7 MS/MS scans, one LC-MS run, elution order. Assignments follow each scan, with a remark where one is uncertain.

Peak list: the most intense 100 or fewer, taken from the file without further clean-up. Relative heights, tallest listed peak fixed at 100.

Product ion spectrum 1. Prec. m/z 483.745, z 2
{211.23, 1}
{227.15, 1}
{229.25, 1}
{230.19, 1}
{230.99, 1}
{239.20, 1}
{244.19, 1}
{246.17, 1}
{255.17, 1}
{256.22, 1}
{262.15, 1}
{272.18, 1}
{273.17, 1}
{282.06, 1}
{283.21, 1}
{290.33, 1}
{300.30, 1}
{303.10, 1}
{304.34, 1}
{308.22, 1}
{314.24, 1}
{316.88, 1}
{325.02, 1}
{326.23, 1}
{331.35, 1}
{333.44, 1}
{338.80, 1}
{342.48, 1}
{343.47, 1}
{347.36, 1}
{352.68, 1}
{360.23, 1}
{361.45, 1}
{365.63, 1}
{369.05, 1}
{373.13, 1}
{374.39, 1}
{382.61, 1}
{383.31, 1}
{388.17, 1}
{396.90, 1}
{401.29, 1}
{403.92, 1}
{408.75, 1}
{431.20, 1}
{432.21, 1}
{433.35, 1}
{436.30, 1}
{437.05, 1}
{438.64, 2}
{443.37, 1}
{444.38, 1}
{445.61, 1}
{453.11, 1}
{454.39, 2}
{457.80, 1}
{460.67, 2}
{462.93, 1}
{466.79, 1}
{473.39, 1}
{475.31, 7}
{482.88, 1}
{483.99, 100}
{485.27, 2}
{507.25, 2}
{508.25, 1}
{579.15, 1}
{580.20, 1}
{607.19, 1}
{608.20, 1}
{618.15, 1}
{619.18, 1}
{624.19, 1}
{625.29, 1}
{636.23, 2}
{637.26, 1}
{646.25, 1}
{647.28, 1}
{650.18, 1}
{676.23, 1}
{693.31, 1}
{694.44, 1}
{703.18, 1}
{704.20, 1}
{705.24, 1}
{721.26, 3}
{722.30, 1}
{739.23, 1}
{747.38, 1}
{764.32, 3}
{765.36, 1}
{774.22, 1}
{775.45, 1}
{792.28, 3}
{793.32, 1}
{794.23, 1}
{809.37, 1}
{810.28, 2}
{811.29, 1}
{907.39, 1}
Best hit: no peptide assigned

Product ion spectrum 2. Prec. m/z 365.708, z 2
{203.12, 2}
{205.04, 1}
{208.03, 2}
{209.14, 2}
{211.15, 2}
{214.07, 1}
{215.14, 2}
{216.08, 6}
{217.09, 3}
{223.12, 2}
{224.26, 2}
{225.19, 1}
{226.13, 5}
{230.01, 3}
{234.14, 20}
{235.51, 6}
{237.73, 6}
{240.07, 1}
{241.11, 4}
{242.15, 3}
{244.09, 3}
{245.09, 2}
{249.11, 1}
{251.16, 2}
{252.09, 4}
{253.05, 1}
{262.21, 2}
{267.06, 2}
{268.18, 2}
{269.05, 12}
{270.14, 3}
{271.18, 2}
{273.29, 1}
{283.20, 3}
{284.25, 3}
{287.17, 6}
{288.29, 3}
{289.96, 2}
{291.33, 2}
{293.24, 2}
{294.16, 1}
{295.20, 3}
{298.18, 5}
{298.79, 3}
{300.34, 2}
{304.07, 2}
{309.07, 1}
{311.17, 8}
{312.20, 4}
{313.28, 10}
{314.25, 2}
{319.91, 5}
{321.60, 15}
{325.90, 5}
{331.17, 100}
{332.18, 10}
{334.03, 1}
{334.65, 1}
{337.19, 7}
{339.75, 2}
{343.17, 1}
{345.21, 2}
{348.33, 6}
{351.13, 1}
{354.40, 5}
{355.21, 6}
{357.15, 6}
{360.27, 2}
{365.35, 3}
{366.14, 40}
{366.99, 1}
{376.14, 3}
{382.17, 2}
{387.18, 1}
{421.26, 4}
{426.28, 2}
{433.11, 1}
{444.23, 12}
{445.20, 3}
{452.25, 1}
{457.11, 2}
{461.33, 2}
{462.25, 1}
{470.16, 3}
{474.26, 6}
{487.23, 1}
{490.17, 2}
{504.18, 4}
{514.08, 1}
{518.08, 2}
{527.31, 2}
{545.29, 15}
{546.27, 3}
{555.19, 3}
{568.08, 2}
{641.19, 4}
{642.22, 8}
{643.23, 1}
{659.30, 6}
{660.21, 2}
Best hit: ANTLPSK
Est. probability: 85%
Not ruled out: nothing close
Annotated peaks: 234.14 is y2, 331.17 is y3, 444.23 is y4, 545.29 is y5, 659.30 is y6, 287.17 is b3, 216.08 is y2-H2O, 426.28 is y4-H2O, 642.22 is y6-NH3, 269.05 is b3-H2O, 382.17 is b4-H2O, 445.20 is y4 13C, 546.27 is y5 13C, 643.23 is y6-NH3 13C, 660.21 is y6 13C

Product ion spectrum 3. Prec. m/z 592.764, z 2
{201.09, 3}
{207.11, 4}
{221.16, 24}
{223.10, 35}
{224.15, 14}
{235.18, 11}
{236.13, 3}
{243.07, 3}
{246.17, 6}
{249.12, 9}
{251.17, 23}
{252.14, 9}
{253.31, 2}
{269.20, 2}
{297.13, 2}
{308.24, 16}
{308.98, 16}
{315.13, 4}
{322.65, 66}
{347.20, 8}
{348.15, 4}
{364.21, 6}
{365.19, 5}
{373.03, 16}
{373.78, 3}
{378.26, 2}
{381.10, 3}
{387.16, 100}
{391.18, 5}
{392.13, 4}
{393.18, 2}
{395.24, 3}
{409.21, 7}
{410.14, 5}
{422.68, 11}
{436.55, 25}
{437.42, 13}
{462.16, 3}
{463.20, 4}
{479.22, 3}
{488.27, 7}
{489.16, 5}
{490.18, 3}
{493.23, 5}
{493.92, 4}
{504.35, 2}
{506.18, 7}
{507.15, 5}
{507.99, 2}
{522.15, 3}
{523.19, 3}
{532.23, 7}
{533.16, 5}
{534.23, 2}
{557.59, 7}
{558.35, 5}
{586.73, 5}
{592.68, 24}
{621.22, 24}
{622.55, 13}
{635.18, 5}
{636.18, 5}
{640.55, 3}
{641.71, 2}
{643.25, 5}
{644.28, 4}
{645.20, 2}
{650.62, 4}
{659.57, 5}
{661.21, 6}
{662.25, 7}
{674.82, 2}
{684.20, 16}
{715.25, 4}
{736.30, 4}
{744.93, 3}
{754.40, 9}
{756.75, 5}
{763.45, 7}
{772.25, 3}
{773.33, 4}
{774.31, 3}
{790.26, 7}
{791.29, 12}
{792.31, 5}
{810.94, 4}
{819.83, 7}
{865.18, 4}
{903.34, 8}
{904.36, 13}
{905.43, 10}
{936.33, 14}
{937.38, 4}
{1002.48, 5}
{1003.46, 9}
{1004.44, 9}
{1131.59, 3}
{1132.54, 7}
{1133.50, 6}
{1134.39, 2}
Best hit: TFAEDPEGYR
Est. probability: 70%
Not ruled out: nothing close
Annotated peaks: 395.24 is y3, 621.22 is y5, 736.30 is y6, 936.33 is y8, 249.12 is b2, 661.21 is b6, 790.26 is b7, 506.18 is y4-H2O, 643.25 is b6-H2O, 772.25 is b7-H2O, 221.16 is a2, 937.38 is y8 13C

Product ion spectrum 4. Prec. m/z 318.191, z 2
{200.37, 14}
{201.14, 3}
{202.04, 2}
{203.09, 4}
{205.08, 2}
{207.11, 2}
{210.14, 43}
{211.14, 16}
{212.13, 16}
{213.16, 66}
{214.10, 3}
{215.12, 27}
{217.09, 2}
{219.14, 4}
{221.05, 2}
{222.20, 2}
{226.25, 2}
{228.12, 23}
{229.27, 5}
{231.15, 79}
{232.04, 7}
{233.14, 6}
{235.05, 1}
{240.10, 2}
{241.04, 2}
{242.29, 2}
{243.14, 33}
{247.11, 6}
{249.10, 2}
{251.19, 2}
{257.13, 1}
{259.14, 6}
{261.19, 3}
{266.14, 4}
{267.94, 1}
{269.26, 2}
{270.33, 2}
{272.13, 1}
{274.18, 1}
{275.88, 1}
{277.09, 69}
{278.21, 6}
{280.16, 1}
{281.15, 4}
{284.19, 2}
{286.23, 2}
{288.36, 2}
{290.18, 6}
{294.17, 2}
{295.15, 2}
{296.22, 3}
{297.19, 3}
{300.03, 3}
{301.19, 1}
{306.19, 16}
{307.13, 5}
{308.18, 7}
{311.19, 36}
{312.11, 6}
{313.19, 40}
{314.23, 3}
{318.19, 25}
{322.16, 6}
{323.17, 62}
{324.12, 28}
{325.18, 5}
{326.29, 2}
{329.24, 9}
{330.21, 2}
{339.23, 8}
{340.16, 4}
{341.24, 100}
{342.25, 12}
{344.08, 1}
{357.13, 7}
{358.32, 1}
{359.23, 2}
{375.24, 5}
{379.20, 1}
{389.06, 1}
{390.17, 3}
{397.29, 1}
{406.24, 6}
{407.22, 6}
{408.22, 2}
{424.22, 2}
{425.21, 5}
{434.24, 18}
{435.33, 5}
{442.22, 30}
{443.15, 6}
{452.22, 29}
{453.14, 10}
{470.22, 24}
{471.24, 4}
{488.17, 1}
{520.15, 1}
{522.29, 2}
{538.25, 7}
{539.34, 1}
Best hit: none found

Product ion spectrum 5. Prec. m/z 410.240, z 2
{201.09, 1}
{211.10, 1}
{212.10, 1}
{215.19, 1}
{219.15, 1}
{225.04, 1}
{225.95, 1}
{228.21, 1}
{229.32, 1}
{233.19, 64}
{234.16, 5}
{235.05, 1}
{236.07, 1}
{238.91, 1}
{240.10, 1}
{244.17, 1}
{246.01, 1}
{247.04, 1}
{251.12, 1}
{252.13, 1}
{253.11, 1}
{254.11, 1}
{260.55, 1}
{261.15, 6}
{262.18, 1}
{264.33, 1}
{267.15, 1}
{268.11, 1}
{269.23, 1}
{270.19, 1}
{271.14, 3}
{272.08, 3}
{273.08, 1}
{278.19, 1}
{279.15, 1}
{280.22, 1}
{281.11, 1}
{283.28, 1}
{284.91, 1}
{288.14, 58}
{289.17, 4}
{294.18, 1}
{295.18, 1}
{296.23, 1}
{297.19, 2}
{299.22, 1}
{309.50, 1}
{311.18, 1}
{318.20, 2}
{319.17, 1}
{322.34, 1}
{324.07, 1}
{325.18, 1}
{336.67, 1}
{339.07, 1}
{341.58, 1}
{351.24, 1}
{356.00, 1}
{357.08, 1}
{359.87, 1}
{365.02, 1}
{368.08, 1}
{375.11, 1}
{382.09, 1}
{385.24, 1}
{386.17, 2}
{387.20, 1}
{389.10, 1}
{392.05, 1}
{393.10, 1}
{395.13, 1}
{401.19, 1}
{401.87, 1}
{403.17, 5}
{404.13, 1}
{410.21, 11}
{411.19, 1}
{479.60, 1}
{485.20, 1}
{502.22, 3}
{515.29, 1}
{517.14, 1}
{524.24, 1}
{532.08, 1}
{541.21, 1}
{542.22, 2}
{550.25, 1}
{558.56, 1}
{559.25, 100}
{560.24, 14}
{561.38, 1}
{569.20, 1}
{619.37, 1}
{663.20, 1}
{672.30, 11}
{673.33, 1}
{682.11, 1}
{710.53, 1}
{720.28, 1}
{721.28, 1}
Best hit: FIGVDLR
Est. probability: 90%
Not ruled out: nothing close
Annotated peaks: 288.14 is y2, 403.17 is y3, 502.22 is y4, 559.25 is y5, 672.30 is y6, 261.15 is b2, 318.20 is b3, 386.17 is y3-NH3, 542.22 is y5-NH3, 233.19 is a2, 387.20 is y3-NH3 13C, 404.13 is y3 13C, 560.24 is y5 13C, 673.33 is y6 13C

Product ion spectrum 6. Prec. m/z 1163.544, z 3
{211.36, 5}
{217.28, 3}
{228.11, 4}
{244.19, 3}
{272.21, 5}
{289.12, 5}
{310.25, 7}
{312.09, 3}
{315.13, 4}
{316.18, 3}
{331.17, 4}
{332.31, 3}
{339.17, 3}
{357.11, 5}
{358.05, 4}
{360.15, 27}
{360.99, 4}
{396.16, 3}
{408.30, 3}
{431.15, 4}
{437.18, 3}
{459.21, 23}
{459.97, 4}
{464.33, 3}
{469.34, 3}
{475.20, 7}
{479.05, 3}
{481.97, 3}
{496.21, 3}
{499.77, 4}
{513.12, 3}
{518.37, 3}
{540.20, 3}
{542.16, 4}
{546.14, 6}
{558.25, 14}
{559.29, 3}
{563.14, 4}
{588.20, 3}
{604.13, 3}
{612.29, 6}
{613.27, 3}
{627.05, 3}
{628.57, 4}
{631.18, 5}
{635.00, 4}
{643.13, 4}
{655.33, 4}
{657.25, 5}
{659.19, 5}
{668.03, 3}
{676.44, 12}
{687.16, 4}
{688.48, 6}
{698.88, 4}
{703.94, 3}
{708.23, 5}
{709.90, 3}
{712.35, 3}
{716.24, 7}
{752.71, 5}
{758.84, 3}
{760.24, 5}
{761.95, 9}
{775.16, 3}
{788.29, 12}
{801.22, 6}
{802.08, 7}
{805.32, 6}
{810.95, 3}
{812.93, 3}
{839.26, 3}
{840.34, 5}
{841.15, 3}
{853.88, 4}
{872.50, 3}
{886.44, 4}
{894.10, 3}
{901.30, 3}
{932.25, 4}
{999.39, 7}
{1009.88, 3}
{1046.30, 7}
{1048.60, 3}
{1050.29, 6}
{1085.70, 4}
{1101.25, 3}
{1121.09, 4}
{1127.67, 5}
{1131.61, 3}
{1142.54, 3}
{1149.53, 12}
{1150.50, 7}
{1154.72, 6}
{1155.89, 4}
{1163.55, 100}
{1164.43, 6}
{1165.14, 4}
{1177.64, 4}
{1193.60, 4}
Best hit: not identified

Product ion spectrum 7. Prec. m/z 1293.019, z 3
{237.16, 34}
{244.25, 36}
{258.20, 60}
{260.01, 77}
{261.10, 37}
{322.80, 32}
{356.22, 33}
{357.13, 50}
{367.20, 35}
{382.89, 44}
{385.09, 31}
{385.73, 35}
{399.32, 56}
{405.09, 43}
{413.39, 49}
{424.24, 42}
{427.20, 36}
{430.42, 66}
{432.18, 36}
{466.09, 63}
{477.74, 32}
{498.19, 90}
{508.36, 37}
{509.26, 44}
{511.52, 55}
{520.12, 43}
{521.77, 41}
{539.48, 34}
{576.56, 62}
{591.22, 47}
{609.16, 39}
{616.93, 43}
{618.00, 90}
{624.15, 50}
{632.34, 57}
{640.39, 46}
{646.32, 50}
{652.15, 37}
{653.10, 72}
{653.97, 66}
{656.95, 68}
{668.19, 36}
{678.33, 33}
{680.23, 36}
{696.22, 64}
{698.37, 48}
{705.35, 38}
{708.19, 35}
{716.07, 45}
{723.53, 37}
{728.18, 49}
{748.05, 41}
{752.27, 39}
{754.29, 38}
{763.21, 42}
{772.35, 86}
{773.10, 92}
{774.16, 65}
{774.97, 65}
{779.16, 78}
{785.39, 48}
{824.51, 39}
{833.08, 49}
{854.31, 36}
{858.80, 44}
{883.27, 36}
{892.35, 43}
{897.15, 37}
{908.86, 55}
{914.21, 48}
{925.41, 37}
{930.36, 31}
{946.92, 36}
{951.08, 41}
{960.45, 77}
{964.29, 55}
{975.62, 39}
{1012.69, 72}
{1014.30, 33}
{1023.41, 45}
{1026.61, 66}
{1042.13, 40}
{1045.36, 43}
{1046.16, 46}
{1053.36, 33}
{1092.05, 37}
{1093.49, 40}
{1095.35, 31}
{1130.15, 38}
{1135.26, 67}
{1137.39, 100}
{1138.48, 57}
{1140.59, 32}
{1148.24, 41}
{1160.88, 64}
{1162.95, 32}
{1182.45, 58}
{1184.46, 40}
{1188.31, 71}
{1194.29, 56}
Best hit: unknown

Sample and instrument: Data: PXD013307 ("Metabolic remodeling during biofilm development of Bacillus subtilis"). Organism of origin: Bacillus subtilis subsp. subtilis NCIB 3610 = ATCC 6051 = DSM 10. Conditions of this sample: strain: NCIB 3610; material: pellicle biofilm cells; time: 32 h. The digestion used trypsin. Method used for fragmentation: HCD. Fragment masses are of low resolution, good to about 0.5 m/z.